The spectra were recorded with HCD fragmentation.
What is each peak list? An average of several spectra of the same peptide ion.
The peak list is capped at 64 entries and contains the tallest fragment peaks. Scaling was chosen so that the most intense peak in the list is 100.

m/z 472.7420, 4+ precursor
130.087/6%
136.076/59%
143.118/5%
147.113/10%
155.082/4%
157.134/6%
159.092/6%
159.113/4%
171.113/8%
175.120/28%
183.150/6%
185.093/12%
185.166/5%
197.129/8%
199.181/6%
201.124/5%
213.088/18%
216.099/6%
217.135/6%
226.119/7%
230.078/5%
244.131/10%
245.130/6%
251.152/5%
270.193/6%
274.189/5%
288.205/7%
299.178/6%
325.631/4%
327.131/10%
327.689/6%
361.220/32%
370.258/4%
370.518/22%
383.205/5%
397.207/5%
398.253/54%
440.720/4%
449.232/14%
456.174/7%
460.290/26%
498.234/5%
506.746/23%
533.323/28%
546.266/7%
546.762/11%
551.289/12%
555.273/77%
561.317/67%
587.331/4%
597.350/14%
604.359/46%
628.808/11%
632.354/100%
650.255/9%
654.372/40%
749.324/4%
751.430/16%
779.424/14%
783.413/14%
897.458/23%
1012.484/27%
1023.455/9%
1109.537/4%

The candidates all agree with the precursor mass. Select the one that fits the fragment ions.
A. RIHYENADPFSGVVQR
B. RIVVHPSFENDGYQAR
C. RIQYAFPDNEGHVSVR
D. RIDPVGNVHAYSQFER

The answer is C, RIQYAFPDNEGHVSVR.

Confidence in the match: confident
Ions assigned:
Y immonium: 136.08
y1: 175.12
int(PD-CO): 185.09
int(PD): 213.09
int(FP-CO): 217.14
int(DN): 230.08
int(FP): 245.13
b2: 270.19
y2: 274.19
y5^2+: 299.18
int(PDN): 327.13
y6^2+: 327.69
y3: 361.22
a3: 370.26
y10^3+: 370.52
y7-H2O^2+: 383.21
b3: 398.25
y8-NH3^2+: 440.72
y8^2+: 449.23
int(PDNE): 456.17
y4: 460.29
y9-NH3^2+: 498.23
y9^2+: 506.75
a4: 533.32
y10-H2O^2+: 546.27
y10-NH3^2+: 546.76
y10^2+: 555.27
b4: 561.32
y5: 597.35
a5: 604.36
y11^2+: 628.81
b5: 632.35
int(PDNEGH): 650.26
y6: 654.37
a6: 751.43
b6: 779.42
y7: 783.41
y8: 897.46
y9: 1012.48
y10: 1109.54